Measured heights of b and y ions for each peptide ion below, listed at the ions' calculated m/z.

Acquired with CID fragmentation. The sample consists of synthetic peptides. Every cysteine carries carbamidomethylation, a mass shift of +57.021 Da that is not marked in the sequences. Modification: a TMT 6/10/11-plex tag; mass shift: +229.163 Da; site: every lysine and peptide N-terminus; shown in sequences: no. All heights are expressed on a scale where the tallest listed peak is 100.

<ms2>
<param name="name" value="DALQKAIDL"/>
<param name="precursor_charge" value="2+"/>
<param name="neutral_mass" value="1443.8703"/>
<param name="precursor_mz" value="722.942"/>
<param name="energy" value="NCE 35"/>
<moz>345.197 416.234 507.821 529.318 543.340 599.882 657.377 788.508 916.567 1029.651 1100.688</moz>
<I>4 2 6 5 20 27 100 3 2 1 5</I>
<ion>"b1" "b2" "b5^2" "b3" "b6^2" "b7^2" "b4" "y5" "y6" "y7" "y8"</ion>
</ms2>

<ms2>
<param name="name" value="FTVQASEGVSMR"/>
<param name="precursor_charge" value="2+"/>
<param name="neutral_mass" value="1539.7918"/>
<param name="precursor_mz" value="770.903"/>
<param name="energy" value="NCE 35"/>
<moz>306.159 377.239 393.191 478.286 492.260 532.264 549.281 577.355 678.324 705.413 765.356 776.450 836.393 863.482 964.452 992.525 1049.547 1063.520 1148.615 1164.568 1235.647 1366.687</moz>
<I>3 33 6 40 2 6 100 36 10 63 5 22 42 17 57 47 24 43 30 70 11 9</I>
<ion>"y2" "b1" "y3" "b2" "y4" "y10^2" "y5" "b3" "y6" "b4" "y7" "b5" "y8" "b6" "y9" "b7" "b8" "y10" "b9" "y11" "b10" "b11"</ion>
</ms2>

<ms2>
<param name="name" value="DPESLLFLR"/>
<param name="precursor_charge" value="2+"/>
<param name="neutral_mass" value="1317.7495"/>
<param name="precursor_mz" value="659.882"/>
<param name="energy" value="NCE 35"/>
<moz>274.681 288.203 345.197 435.271 442.250 548.355 571.292 748.472 771.409 877.514 884.493 974.567 1031.561 1144.645</moz>
<I>1 1 56 3 3 3 12 18 18 2 26 100 18 8</I>
<ion>"y4^2" "y2" "b1" "y3" "b2" "y4" "b3" "y6" "b5" "y7" "b6" "y8" "b7" "b8"</ion>
</ms2>

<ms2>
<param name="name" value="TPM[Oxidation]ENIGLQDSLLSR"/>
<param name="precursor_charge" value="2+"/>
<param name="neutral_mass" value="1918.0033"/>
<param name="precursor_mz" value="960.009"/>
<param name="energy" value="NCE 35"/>
<moz>331.218 575.306 794.904 818.437 931.476 988.497 1101.581 1215.669 1344.667 1588.800</moz>
<I>25 100 25 12 25 38 12 25 50 50</I>
<ion>"b1" "b3" "y14^2" "y7" "b6" "b7" "b8" "y11" "b10" "y14"</ion>
</ms2>

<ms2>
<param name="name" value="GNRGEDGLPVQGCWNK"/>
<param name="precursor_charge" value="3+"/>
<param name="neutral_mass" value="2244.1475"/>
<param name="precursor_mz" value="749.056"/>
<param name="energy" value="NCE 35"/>
<moz>279.172 307.682 372.204 376.276 401.235 418.718 429.717 458.228 490.319 511.258 514.770 557.336 563.296 609.319 612.830 614.357 676.398 705.370 785.386 836.429 844.917 858.427 878.425 893.450 915.448 935.447 1021.509 1028.532 1120.577 1217.630 1224.653 1352.712 1387.735 1409.733</moz>
<I>1 1 6 11 2 2 100 6 17 3 12 1 13 9 12 2 41 11 14 10 1 15 6 37 4 9 12 26 3 9 5 2 21 1</I>
<ion>"b3^2" "b4^2" "b5^2" "y1" "b2" "y4^2" "b6^2" "b7^2" "y2" "y6^2" "b8^2" "b3" "b9^2" "y8^2" "b10^2" "b4" "y3" "b12^2" "b13^2" "y4" "y13^2" "b6" "b14^2" "y5" "b7" "b15^2" "y6" "b8" "y7" "y8" "b10" "b11" "y10" "b12"</ion>
</ms2>

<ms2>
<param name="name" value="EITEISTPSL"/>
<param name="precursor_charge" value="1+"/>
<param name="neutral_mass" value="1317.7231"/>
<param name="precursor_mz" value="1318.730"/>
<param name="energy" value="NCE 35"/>
<moz>472.297 573.345 702.387 815.471 902.503 1003.551 1187.636</moz>
<I>9 12 68 91 53 100 16</I>
<ion>"b2" "b3" "b4" "b5" "b6" "b7" "b9"</ion>
</ms2>

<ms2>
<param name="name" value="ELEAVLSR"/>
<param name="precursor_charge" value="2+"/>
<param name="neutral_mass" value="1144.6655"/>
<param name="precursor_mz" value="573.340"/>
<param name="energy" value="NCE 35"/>
<moz>175.119 237.655 262.151 359.213 375.235 394.237 472.297 474.303 545.341 601.339 672.377 674.383 771.445 787.467 884.529 971.561</moz>
<I>18 2 4 47 6 2 25 8 90 51 55 19 100 54 51 41</I>
<ion>"y1" "y4^2" "y2" "b1" "y3" "y7^2" "b2" "y4" "y5" "b3" "b4" "y6" "b5" "y7" "b6" "b7"</ion>
</ms2>